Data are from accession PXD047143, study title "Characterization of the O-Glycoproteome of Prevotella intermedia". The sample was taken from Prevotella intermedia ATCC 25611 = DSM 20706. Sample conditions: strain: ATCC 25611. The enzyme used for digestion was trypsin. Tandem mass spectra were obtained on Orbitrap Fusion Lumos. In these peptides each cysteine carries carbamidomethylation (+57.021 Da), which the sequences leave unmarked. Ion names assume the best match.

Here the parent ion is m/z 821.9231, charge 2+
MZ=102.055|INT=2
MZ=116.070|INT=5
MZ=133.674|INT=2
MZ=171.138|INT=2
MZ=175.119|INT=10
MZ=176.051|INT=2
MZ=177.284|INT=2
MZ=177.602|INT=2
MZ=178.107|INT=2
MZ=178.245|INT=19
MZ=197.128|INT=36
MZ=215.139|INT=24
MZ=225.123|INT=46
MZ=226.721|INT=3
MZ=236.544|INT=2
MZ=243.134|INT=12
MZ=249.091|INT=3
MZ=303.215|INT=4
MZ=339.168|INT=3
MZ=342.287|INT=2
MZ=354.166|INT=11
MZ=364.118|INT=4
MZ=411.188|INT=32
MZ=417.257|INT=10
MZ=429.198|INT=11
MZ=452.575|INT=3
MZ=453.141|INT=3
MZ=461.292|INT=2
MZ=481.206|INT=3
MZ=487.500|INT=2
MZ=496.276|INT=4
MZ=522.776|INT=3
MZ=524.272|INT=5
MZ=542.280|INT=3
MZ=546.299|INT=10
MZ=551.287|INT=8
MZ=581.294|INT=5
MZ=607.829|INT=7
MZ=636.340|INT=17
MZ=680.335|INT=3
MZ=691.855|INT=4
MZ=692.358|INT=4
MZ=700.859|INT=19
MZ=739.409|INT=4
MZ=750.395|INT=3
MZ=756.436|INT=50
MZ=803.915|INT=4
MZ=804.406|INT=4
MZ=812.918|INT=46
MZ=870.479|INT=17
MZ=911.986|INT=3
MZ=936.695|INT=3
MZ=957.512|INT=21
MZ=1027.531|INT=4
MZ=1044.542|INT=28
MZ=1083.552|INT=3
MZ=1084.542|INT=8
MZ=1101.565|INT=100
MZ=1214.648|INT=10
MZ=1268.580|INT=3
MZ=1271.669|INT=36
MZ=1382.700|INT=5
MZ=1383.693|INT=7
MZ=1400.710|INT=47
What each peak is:
102.06	imm(E)
116.07	a(1)
175.12	y(1)
215.14	a(2)
225.12	b(2)-H2O
243.13	b(2)
303.22	y(2)
354.17	b(3)-H2O
411.19	b(4)-H2O
417.26	y(3)
429.20	b(4)
522.78	y(9)++
524.27	b(5)-H2O
542.28	b(5)
546.30	y(4)
551.29	y(10)++
581.29	b(6)-H2O
607.83	y(11)++
636.34	y(12)++
691.86	y(13)-H2O++
692.36	y(13)-H2O++ isotope
700.86	y(13)++
739.41	y(6)-NH3
750.40	y(14)++
756.44	y(6)
812.92	precursor-H2O++
870.48	y(7)
957.51	y(8)
1044.54	y(9)
1083.55	y(10)-H2O
1084.54	y(10)-NH3
1101.57	y(10)
1214.65	y(11)
1271.67	y(12)
1382.70	y(13)-H2O
1383.69	y(13)-NH3
1400.71	y(13)
Best candidate: [Acetyl]-TVEGLGSSNPIENKR
Confidence: 35%
Other contenders: none in contention
Precursor neutral mass: 1641.832 Da